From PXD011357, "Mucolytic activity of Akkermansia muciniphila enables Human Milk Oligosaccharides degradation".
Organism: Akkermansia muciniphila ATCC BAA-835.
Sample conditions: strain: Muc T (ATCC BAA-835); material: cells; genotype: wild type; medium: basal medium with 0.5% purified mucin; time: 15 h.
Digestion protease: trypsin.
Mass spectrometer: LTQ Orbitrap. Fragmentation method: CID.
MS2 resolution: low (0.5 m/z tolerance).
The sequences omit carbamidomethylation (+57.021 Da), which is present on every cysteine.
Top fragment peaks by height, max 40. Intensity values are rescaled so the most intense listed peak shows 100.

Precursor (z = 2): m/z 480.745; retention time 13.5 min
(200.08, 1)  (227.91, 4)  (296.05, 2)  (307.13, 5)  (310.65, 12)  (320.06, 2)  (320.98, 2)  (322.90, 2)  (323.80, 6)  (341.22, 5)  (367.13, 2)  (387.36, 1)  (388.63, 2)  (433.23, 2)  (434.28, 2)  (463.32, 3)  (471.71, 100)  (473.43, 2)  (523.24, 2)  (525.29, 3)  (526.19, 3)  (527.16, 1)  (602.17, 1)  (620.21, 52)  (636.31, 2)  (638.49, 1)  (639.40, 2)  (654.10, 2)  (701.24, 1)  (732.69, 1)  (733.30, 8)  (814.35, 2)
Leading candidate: QVIPTDCK
Posterior probability: 99%
Chemical formula: C40H69N11O14S; Calculated monoisotopic mass: 959.4746 Da; Matched intensity: 79%; Backbone bonds with an ion: 3 of 7; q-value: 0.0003; From protein: Beta sliding clamp (Amuc_0816, B2UQB4); Position in protein: 245-252; Taxon: Akkermansia muciniphila; Observed mass: 959.475 Da; Stretches of unproven order: Q1-V2, P4-D6, C7-K8
Annotation: [(471.71, "p-H2O++"), (620.21, "y5"), (310.65, "y5++"), (733.30, "y6"), (341.22, "b3"), (307.13, "y2"), (636.31, "b6-H2O"), (367.13, "y6++")]